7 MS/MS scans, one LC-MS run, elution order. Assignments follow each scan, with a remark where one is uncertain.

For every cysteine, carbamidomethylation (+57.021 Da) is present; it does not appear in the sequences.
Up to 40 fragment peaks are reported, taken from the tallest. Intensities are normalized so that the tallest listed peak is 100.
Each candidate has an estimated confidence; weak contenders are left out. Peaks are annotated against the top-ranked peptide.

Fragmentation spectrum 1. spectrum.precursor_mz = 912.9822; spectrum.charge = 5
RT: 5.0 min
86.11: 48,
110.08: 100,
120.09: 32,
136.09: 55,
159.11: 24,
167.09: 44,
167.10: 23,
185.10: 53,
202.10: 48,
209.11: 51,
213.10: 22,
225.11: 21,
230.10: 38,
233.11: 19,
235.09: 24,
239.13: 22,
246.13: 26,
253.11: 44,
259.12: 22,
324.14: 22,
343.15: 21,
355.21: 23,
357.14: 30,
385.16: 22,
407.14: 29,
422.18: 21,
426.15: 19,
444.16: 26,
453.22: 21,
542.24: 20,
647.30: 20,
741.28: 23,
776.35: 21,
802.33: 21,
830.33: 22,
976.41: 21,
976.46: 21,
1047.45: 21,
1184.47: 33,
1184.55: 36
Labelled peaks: 355.21 [y3 +HAK] | 647.30 [y5 +YE] | 324.14 [y5++] | 453.22 [y7++ +EE] | 976.46 [y8 +A] | 1047.45 [y9 +A] | 1184.55 [y10 +H] | 357.14 [b3-H2O] | 444.16 [b4-H2O] | 233.11 [a2] | 776.35 [y6 or b7] | 86.11 [imm L/I] | 110.08 [imm H] | 120.09 [imm F] | 136.09 [imm Y] | 159.11 [imm W]
Peptide: EMNSSNLYM(ox)SMSSWCYTHSLDGSGLFLFDHAAEEYEHAK 0.30; alternatively EMNSSNLYMSM(ox)SSWCYTHSLDGSGLFLFDHAAEEYEHAK 0.20; alternatively EM(ox)NSSNLYMSMSSWCYTHSLDGSGLFLFDHAAEEYEHAK 0.05
Same sequence; the site is what is uncertain.

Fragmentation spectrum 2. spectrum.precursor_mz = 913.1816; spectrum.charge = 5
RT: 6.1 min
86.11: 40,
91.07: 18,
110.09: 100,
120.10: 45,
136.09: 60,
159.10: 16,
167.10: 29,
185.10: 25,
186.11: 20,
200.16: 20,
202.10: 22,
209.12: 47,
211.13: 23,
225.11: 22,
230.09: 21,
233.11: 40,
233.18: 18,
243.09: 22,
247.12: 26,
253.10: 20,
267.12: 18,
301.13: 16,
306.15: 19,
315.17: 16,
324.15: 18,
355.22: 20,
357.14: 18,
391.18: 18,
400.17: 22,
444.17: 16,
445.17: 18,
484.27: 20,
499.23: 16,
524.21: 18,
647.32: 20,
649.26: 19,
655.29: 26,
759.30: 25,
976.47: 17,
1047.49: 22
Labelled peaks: 355.22 [y3 +HAK] | 484.27 [y4 +E] | 647.32 [y5 +Y] | 324.15 [y5++] | 976.47 [y8 +AEE] | 1047.49 [y9 +A] | 524.21 [y9++] | 200.16 [y2-H2O] | 357.14 [b3-H2O] | 444.17 [b4-H2O] | 445.17 [b4-NH3] | 233.11 [a2] | 243.09 [b2-H2O or y4++] | 759.30 [b7-NH3 or y6-NH3] | 86.11 [imm L/I] | 110.09 [imm H] | 120.10 [imm F] | 136.09 [imm Y] | 159.10 [imm W]
Peptide: EMNSSNLYM(ox)SMSSWCYTHSLDGSGLFLFDHAAEEYEHAK at M+1 0.30; alternatively EMNSSNLYMSM(ox)SSWCYTHSLDGSGLFLFDHAAEEYEHAK at M+1 0.20
Same sequence; the site is what is uncertain.

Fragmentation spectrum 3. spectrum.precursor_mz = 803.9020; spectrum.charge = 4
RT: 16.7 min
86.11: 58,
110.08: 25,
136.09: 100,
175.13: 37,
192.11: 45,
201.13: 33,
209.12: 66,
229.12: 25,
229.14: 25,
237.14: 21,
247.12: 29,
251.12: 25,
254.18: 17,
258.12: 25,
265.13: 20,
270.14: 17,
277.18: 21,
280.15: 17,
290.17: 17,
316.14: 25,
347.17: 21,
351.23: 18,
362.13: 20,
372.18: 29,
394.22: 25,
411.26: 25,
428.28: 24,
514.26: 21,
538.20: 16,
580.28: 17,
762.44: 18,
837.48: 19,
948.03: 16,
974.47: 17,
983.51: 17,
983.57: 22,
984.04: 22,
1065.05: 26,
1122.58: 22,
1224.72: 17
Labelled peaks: 175.13 [y1 +R] | 428.28 [y3 +PR] | 1224.72 [y10] | 762.44 [y13++ +AVE] | 948.03 [y16++ +YAH] | 984.04 [y17++ +A] | 1065.05 [y18++ +Y] | 1122.58 [y19++ +N(deam)] | 229.12 [b2 +LD] | 580.28 [b5 +YTS] | 411.26 [y3-NH3] | 201.13 [a2] | 86.11 [imm L/I] | 110.08 [imm H] | 136.09 [imm Y]
Peptide: LDYTSSTSNN(deam)YAYAHAVETLLNLEIPRR 0.45; alternatively LDYTSSTSNNYAYAHAVETLLNLEIPRR at M+1 0.30; alternatively LDYTSSTSN(deam)NYAYAHAVETLLNLEIPRR 0.10
A deamidated peptide is hard to tell from a heavier isotope of the unmodified one.

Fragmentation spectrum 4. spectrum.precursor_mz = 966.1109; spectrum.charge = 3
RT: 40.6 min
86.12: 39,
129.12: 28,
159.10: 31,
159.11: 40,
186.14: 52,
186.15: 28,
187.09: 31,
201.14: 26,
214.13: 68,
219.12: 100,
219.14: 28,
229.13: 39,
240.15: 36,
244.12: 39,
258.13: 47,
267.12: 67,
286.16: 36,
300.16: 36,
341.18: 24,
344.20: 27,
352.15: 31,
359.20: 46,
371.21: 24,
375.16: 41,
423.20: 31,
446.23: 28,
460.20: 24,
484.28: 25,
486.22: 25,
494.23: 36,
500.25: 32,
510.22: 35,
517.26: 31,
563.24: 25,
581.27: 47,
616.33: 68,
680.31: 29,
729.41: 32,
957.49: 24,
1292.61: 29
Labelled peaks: 244.12 [y2 +PK] | 486.22 [y4 +NQ] | 129.12 [y1-H2O] | 680.31 [b11-H2O++] | 460.20 [a3] | 159.11 [imm W]
Peptide: WWN(deam)GWFEGVVDWYGGRNWNNQPK 0.25; alternatively TALHSANDDDLM(ox)AGIFDEFNELKANK at M+1 0.20; alternatively WWNGWFEGVVDWYGGRNWNNQPK at M+1 0.10

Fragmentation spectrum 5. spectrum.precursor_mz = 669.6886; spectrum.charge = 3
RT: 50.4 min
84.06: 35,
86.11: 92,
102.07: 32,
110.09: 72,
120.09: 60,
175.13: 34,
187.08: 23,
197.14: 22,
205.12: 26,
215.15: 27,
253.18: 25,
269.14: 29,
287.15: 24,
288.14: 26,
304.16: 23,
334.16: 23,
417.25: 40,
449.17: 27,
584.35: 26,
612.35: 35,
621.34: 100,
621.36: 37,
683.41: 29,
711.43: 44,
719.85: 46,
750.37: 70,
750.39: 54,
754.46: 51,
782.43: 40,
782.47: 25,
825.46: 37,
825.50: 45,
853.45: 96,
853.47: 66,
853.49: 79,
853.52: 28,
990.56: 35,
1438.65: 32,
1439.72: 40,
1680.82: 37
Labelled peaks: 754.46 [y7] | 612.35 [b6] | 711.43 [b7 +V] | 1438.65 [b14] | 719.85 [b14++] | 825.50 [b16++ +NP] | 621.34 [y6-H2O] | 683.41 [a7] | 584.35 [y11++ or a6] | 86.11 [imm L/I]
Peptide: ISPANEVKTPTNDANPPLK at M+1 0.30; alternatively VDQQYVLNKQGIANNFR 0.10
Different peptides fit this precursor.

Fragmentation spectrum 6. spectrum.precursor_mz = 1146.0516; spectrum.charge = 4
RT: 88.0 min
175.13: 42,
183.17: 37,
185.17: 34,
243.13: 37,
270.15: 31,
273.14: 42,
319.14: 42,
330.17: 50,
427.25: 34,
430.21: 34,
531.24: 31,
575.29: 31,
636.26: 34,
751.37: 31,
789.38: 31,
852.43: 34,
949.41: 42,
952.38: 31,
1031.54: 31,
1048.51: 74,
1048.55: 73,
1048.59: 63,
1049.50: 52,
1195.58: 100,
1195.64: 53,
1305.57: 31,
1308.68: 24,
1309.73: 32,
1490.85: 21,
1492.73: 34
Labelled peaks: 175.13 [y1 +R] | 273.14 [b5++] | 330.17 [b6++ +N] | 952.38 [b17++] | 430.21 [b4 or b8++]
Peptide: SKITDNAENDILECTQAQASLCEEVIKNHPESYFWFHR at M+1 0.25; alternatively YIEIQPDIDIMDSVEYLAQNEVEEFATNVSKFTEAIFNR 0.05
Different peptides fit this precursor.

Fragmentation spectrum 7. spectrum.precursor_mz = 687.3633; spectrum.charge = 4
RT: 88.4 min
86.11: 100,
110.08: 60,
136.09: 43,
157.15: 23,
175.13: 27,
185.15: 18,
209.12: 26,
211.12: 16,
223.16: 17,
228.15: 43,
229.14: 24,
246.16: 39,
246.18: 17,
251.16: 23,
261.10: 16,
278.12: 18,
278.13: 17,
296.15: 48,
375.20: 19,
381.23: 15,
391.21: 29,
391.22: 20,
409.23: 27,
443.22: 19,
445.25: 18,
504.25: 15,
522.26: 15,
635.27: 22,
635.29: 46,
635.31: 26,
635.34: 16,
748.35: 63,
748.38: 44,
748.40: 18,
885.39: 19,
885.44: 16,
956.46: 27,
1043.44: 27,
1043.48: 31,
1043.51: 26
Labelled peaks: none
Peptide: none found

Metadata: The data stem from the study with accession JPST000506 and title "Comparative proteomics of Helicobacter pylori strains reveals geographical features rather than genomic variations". Sample conditions: organism: Helicobacter pylori. The enzyme used for digestion was trypsin. Fragment masses are of low resolution, good to about 0.5 m/z.